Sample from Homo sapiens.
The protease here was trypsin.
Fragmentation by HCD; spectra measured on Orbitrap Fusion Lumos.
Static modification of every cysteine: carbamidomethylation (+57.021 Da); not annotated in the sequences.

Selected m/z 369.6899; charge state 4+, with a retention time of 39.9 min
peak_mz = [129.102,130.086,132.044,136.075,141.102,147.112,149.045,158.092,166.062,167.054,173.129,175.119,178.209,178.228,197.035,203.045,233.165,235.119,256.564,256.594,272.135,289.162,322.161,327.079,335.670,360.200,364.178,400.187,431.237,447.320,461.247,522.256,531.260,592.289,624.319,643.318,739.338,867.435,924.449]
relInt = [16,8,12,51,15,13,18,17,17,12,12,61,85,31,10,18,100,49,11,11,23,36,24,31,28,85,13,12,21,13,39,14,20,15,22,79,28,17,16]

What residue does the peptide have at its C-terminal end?
It is arginine (R).

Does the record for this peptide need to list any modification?
The answer is yes: a diglycine remnant of ubiquitin on K5.

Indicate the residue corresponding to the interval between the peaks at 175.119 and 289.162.
Gap of 114.043 observed, consistent with residue mass 114.043 for asparagine (N).

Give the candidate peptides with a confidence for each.
FIPHK(+114.04)DYTANR
Reliability: very high, 99%

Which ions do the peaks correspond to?
* 175.119 = y1
* 289.162 = y2
* 360.200 = y3
* 461.247 = y4
* 739.338 = y6
* 158.092 = y1-NH3
* 272.135 = y2-NH3
* 233.165 = a2
* 235.119 = int PH
* 136.075 = imm(Y)

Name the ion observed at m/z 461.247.
m/z 461.247 is y4: the last 4 residues (TANR), charge 1+.